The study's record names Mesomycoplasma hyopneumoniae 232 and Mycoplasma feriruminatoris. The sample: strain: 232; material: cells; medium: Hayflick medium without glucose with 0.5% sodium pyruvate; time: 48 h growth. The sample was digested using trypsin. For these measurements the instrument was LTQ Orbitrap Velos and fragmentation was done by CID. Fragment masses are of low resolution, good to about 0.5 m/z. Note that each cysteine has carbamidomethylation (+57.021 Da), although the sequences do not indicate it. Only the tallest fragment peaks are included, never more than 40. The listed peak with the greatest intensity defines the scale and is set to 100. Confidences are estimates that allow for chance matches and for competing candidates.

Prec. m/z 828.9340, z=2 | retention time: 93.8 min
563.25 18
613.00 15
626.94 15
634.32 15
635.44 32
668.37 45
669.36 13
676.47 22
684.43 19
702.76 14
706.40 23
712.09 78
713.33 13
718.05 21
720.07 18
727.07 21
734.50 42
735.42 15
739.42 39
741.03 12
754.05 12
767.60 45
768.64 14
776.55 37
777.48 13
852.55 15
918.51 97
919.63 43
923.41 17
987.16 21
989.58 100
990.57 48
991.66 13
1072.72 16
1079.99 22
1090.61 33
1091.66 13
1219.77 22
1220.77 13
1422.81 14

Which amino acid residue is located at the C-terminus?
Serine [S].

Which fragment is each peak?
668.37 y6
739.42 y7 +A
852.55 y8 +L
923.41 y9 +A
635.44 b6
734.50 b7 +V
918.51 b9 +AL
989.58 b10 +A
1090.61 b11 +T
676.47 b13^2 +FN
1422.81 b14 +A
712.09 b14^2
776.55 b15^2 +E
1072.72 b11-H2O
1219.77 b12-H2O
706.40 a7
669.36 y6 M+1
735.42 b7 M+1
919.63 b9 M+1
990.57 b10 M+1
1091.66 b11 M+1
1220.77 b12-H2O M+1

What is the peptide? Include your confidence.
VVHAVEVALATFNAES (0.99)

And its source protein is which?
Alpha-2-HS-glycoprotein (AHSG, P12763, Bos taurus), residues 160 to 175.

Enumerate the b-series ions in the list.
b6, b7, b9, b10, b11, b13, b14 and b15.